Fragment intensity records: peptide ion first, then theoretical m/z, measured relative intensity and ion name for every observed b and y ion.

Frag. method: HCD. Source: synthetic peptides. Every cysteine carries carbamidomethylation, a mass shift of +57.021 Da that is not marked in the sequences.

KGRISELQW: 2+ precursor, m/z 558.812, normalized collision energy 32
205.097; 609 [y1]
333.156; 120 [y2]
336.195; 140 [b6^2+]
342.225; 60 [b3]
392.737; 529 [b7^2+]
446.240; 20 [y3]
455.309; 30 [b4]
456.767; 719 [b8^2+]
542.341; 20 [b5]
671.383; 569 [b6]
784.468; 889 [b7]
912.526; 999 [b8]
988.521; 120 [y8]

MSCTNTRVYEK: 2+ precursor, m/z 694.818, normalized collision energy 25
147.113; 599 [y1]
276.155; 400 [y2]
439.219; 200 [y3]
585.782; 799 [y9^2+]
629.298; 999 [y10^2+]
909.479; 200 [y7]
950.418; 200 [b8]
1010.527; 200 [y8]
1113.482; 599 [b9]
1242.524; 799 [b10]

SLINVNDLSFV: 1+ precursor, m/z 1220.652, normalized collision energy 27
201.123; 240 [b2]
265.155; 60 [y2]
314.207; 200 [b3]
352.187; 40 [y3]
428.250; 719 [b4]
465.271; 80 [y4]
527.319; 999 [b5]
641.362; 230 [b6]
694.341; 250 [y6]
756.389; 959 [b7]
793.409; 80 [y7]
869.473; 689 [b8]
907.452; 100 [y8]
956.505; 350 [b9]
1103.573; 150 [b10]

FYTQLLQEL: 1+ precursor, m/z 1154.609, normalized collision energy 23
311.139; 30 [b2]
389.203; 90 [y3]
412.187; 20 [b3]
502.287; 110 [y4]
540.245; 150 [b4]
615.371; 150 [y5]
653.329; 739 [b5]
743.430; 140 [y6]
766.413; 999 [b6]
844.477; 170 [y7]
894.472; 739 [b7]
1023.515; 989 [b8]

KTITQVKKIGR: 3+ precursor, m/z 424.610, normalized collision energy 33
175.119; 259 [y1]
230.150; 35 [b2]
232.140; 200 [y2]
237.163; 24 [y4^2+]
301.211; 59 [y5^2+]
345.224; 353 [y3]
350.745; 47 [y6^2+]
414.774; 117 [y7^2+]
444.282; 24 [b4]
465.298; 928 [y8^2+]
473.319; 799 [y4]
521.840; 446 [y9^2+]
572.364; 999 [y10^2+]
601.414; 787 [y5]
700.483; 470 [y6]
828.541; 282 [y7]
929.589; 576 [y8]

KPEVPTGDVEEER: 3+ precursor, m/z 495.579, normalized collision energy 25
175.119; 50 [y1]
226.155; 30 [b2]
276.163; 20 [b5^2+]
281.627; 30 [y4^2+]
304.162; 90 [y2]
326.687; 30 [b6^2+]
331.161; 130 [y5^2+]
355.198; 30 [b3]
412.711; 130 [b8^2+]
433.204; 360 [y3]
454.266; 330 [b4]
462.245; 60 [b9^2+]
516.236; 70 [y9^2+]
526.767; 20 [b10^2+]
551.319; 20 [b5]
562.247; 999 [y4]
652.366; 110 [b6]
661.315; 190 [y5]
709.388; 90 [b7]
776.342; 80 [y6]
824.415; 599 [b8]
833.364; 170 [y7]
923.483; 80 [b9]
934.411; 30 [y8]

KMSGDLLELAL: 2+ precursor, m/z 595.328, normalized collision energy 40
132.102; 609 [y1]
203.139; 559 [y2]
260.143; 30 [b2]
316.223; 20 [y3]
347.175; 40 [b3]
404.196; 10 [b4]
437.721; 20 [b8^2+]
519.223; 200 [b5]
632.307; 619 [b6]
745.391; 450 [b7]
874.434; 999 [b8]
987.518; 140 [b9]
1058.555; 30 [b10]

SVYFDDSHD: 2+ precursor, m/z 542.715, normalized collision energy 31
187.108; 559 [b2]
271.104; 300 [y2]
350.171; 110 [b3]
358.136; 200 [y3]
449.664; 160 [y7^2+]
473.163; 170 [y4]
588.190; 589 [y5]
735.258; 669 [y6]
898.321; 999 [y7]

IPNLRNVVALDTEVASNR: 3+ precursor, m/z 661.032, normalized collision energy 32
175.119; 100 [y1]
211.144; 70 [b2]
273.653; 20 [y5^2+]
289.162; 60 [y2]
325.187; 40 [b3]
354.711; 50 [b6^2+]
376.194; 350 [y3]
388.698; 20 [y7^2+]
404.245; 370 [b7^2+]
438.271; 10 [b4]
447.231; 999 [y4]
453.780; 240 [b8^2+]
489.298; 370 [b9^2+]
502.754; 20 [y9^2+]
545.840; 50 [b10^2+]
546.299; 959 [y5]
594.372; 20 [b5]
603.354; 220 [b11^2+]
653.878; 60 [b12^2+]
675.342; 460 [y6]
708.415; 50 [b6]
718.399; 50 [b13^2+]
772.413; 20 [y14^2+]
776.390; 519 [y7]
803.452; 20 [b15^2+]
807.484; 180 [b7]
828.955; 30 [y15^2+]
885.977; 170 [y16^2+]
891.417; 669 [y8]
906.552; 190 [b8]
934.503; 390 [y17^2+]
977.589; 390 [b9]
1004.501; 180 [y9]
1075.538; 270 [y10]
1090.673; 70 [b10]
1174.606; 30 [y11]
1205.700; 90 [b11]
1306.748; 10 [b12]
1435.790; 20 [b13]

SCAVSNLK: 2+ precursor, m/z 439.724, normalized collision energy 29
147.113; 120 [y1]
248.070; 340 [b2]
260.197; 90 [y2]
319.107; 120 [b3]
374.240; 70 [y3]
396.208; 110 [y7^2+]
461.272; 360 [y4]
560.340; 390 [y5]
631.377; 999 [y6]
791.408; 30 [y7]

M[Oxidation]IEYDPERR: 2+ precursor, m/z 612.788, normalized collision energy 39
175.119; 350 [y1]
261.127; 100 [b2]
279.161; 999 [y4^2+]
331.220; 110 [y2]
390.169; 60 [b3]
418.206; 80 [y6^2+]
482.728; 40 [y7^2+]
539.270; 60 [y8^2+]
557.315; 300 [y4]
672.342; 10 [y5]
835.406; 20 [y6]
964.448; 50 [y7]

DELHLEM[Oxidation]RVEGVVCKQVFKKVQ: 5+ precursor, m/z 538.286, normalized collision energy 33
147.076; 999 [y1]
245.077; 719 [b2]
246.145; 220 [y2]
325.205; 60 [y5^2+]
358.161; 30 [b3]
374.240; 250 [y3]
374.739; 40 [y6^2+]
388.890; 140 [y9^3+]
421.913; 190 [y10^3+]
423.536; 10 [b10^3+]
438.769; 110 [y7^2+]
442.543; 20 [b11^3+]
454.936; 20 [y11^3+]
473.943; 40 [y12^3+]
495.220; 170 [b4]
502.335; 290 [y4]
502.816; 300 [y8^2+]
516.957; 20 [y13^3+]
520.745; 60 [b8^2+]
570.279; 90 [b9^2+]
582.832; 959 [y9^2+]
608.304; 90 [b5]
632.366; 490 [y10^2+]
634.801; 120 [b10^2+]
649.403; 240 [y5]
651.025; 70 [y16^3+]
663.311; 669 [b11^2+]
680.340; 30 [b17^3+]
694.040; 100 [y17^3+]
710.411; 150 [y12^2+]
712.846; 280 [b12^2+]
731.734; 140 [y18^3+]
737.346; 50 [b6]
748.472; 120 [y6]
762.380; 60 [b13^2+]
774.932; 50 [y13^2+]
876.530; 70 [y7]
1004.625; 20 [y8]